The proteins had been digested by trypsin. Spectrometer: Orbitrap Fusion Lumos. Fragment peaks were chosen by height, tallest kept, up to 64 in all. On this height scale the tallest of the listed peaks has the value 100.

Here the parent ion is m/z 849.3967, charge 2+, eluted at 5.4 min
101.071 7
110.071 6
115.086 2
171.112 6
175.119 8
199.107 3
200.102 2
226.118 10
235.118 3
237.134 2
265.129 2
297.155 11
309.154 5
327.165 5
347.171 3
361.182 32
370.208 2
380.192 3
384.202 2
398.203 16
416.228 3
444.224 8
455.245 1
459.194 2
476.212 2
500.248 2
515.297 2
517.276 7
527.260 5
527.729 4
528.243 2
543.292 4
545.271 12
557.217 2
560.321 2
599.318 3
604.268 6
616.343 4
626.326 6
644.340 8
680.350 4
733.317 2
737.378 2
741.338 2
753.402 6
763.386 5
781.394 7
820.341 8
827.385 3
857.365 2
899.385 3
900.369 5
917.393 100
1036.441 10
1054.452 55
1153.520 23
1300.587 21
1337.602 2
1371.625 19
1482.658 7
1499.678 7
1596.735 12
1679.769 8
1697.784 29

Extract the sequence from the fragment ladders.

Converting the precursor at m/z 849.3967 (2+) to neutral mass gives 1696.779 Da.

The y-ion series, read from the C-terminus, with a start of 19.018 (water plus a proton):
y1 175.119: +156.101 = R
y ion 361.182: +186.063 = a gap (could be W, or A + D, or E + G, in either order)
y ion 476.212: +115.030 = D
y ion 604.268: +128.056 = Q
y ion 820.341: +216.073 = a gap (could be D + T, or E + S, in either order)
y ion 917.393: +97.052 = P
y ion 1054.452: +137.059 = H
y ion 1153.520: +99.068 = V
y ion 1300.587: +147.067 = F
y ion 1371.625: +71.038 = A
y ion 1499.678: +128.053 = Q
y ion 1596.735: +97.057 = P
Delta (MH+ - last y): 101.05 = T

Starting from a proton (1.007), the b series reads from the N-terminus:
b2 199.107: +198.100 = a gap (could be P + T, in either order)
b3 327.165: +128.058 = Q
b4 398.203: +71.038 = A
b5 545.271: +147.068 = F
b6 644.340: +99.069 = V
b7 781.394: +137.054 = H
b ion 1337.602: +556.208 = a stretch that the mass alone does not identify
Taking water and the last b ion from MH+ leaves 342.17 = a gap (could be R + W, in either order)

Putting the steps together: TPQAFVHP[216.073 Da]QD[186.063 Da]R. This is not a full sequence.

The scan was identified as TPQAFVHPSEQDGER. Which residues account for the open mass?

SE accounts for the 216.073 gap (calc. 216.075).
GE accounts for the 186.063 gap (calc. 186.064).
Its calculated mass is 1696.781 Da, and the precursor gives 1696.779.

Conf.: 0.99
Identified fragments:
175.119  y1 +R
361.182  y3 +GE
476.212  y4 +D
604.268  y5 +Q
820.341  y7 +SE
917.393  y8 +P
1054.452  y9 +H
527.729  y9 2+
1153.520  y10 +V
1300.587  y11 +F
1371.625  y12 +A
1499.678  y13 +Q
1596.735  y14 +P
199.107  b2 +TP
327.165  b3 +Q
398.203  b4 +A
545.271  b5 +F
644.340  b6 +V
781.394  b7 +H
1337.602  b12
899.385  y8-H2O
900.369  y8-NH3
1036.441  y9-H2O
1482.658  y13-NH3
741.338  y13-H2O 2+
309.154  b3-H2O
380.192  b4-H2O
527.260  b5-H2O
528.243  b5-NH3
626.326  b6-H2O
763.386  b7-H2O
171.112  a2
370.208  a4
517.276  a5
616.343  a6
753.402  a7
1697.784  precursor
200.102  QA internal
226.118  PQ internal
235.118  HP internal
237.134  VH internal
297.155  PQA internal
347.171  QAF internal
384.202  FVH internal
444.224  PQAF internal
543.292  PQAFV internal
557.217  PSEQD internal
680.350  PQAFVH internal
101.071  Q immonium
110.071  H immonium